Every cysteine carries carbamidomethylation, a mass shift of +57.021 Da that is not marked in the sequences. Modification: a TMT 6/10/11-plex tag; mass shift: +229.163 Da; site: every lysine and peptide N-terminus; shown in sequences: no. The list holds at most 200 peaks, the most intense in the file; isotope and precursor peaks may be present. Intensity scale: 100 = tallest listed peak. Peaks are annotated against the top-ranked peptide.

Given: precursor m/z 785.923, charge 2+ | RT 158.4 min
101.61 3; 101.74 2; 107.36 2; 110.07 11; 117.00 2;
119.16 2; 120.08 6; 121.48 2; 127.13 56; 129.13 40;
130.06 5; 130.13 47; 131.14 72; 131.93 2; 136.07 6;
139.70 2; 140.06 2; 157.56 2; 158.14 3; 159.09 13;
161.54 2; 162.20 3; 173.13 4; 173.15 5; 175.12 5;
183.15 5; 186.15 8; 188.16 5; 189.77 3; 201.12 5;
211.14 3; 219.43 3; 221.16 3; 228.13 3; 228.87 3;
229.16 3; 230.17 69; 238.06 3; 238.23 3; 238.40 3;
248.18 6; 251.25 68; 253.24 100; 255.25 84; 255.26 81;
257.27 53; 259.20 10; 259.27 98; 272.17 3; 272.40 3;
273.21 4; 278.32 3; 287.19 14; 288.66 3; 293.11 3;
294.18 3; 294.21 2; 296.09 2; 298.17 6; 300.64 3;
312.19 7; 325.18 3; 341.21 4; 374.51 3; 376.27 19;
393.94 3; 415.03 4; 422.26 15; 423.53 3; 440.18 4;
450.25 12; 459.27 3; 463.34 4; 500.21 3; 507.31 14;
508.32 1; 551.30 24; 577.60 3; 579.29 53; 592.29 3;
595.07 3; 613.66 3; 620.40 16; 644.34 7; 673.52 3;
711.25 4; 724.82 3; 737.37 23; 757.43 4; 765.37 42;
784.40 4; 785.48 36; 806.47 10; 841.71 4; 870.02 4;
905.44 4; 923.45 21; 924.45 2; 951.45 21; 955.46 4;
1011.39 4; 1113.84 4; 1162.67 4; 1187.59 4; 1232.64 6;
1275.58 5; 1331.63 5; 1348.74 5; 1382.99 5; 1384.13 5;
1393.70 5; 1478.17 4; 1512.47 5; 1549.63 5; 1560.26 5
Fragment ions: tag reporter = 127.13; tag reporter = 129.13; tag reporter = 130.13; tag reporter = 131.14; Y immonium = 136.07; W immonium = 159.09; tag ion = 230.17; a1 = 259.20; b1 = 287.19; y1 = 376.27; a2 = 422.26; b2 = 450.25; y2 = 507.31; y2 13C = 508.32; a3 = 551.30; b3 = 579.29; y3 = 620.40; a4 = 737.37; b4 = 765.37; y4 = 806.47; a5 = 923.45; a5 13C = 924.45; b5 = 951.45
Ranked matches:
1. GYEWWLMK [secure, 99%]
Backbone bonds with an ion: 7 of 7
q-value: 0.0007
Organism: Mytilus galloprovincialis

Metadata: The sample material stems from Mytilus galloprovincialis. Sample details: material: oocytes; multiplexed conditions: seawater control, DMSO 1.5 M, ethylene glycol 1.5 M, each cryoprotectant with flash freezing or monitored slow freezing; fraction: 7. Proteins were cut into peptides with trypsin. Data were collected on LTQ Orbitrap Elite.